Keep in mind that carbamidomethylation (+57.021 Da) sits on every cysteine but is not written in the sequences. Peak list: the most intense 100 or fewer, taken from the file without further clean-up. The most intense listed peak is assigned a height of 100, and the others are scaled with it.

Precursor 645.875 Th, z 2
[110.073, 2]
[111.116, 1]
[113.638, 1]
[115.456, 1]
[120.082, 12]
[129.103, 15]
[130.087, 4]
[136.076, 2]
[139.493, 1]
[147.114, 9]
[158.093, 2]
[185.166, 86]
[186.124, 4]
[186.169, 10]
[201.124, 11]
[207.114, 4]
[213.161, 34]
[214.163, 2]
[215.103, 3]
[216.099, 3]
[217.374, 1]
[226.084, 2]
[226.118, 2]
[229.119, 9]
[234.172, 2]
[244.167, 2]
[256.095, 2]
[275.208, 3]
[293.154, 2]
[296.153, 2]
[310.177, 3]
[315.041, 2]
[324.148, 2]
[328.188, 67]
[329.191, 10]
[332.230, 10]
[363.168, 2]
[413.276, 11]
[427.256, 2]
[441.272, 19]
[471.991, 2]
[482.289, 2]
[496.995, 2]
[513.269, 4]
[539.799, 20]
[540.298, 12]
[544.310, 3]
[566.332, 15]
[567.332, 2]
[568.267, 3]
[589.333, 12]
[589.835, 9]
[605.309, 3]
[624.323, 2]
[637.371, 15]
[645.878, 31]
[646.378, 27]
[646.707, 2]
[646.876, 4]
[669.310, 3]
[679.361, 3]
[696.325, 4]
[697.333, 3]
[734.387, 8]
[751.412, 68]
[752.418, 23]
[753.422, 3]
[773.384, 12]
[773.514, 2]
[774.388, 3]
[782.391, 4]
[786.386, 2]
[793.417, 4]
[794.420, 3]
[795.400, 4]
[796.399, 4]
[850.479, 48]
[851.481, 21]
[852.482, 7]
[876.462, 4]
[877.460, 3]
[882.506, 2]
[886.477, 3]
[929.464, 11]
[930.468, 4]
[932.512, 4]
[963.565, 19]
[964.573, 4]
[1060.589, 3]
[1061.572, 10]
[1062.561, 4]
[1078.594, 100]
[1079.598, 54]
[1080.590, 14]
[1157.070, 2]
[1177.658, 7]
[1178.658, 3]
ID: LVDLVNASFGKK (almost certain)
PTMs: none
Molecular formula: C59H99N15O17
Share of listed intensity explained: 84%
Protein: N-acetylglutamate synthase, mitochondrial (NAGS, Q8N159)
Protein's organism: Homo sapiens
Labelled peaks:
* 1078.59 = y10
* 185.17 = a2
* 751.41 = y7
* 328.19 = b3
* 1079.60 = y10 isotope
* 850.48 = y8
* 213.16 = b2
* 645.88 = precursor^2+
* 646.38 = precursor^2+ isotope
* 752.42 = y7 isotope
* 851.48 = y8 isotope
* 539.80 = y10^2+
* 441.27 = b4
* 963.57 = y9
* 637.37 = y6
* 129.10 = y1-H2O
* 566.33 = y5
* 540.30 = y10^2+ isotope
* 120.08 = imm(F)
* 589.33 = y11^2+
* 413.28 = a4
* 201.12 = int DL-CO
* 186.17 = a2 isotope
* 332.23 = y3
* 329.19 = b3 isotope
* 1061.57 = y10-NH3
* 147.11 = y1
* 229.12 = int DL
* 589.84 = y11^2+ isotope
* 734.39 = y7-NH3
* 852.48 = y8 2nd isotope
* 1177.66 = y11
* 186.12 = int GK
* 646.88 = precursor^2+ 2nd isotope
* 130.09 = y1-NH3
* 964.57 = y9 isotope
* 1060.59 = y10-H2O
* 753.42 = y7 2nd isotope
* 215.10 = int VD
* 310.18 = b3-H2O
* 275.21 = y2
* 1178.66 = y11 isotope
* 482.29 = y9^2+
* 363.17 = int ASFG
* 427.26 = int VDLV
* 567.33 = y5 isotope
* 214.16 = b2 isotope

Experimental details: The sample derives from Homo sapiens. Protease used: trypsin. Fragmentation: HCD.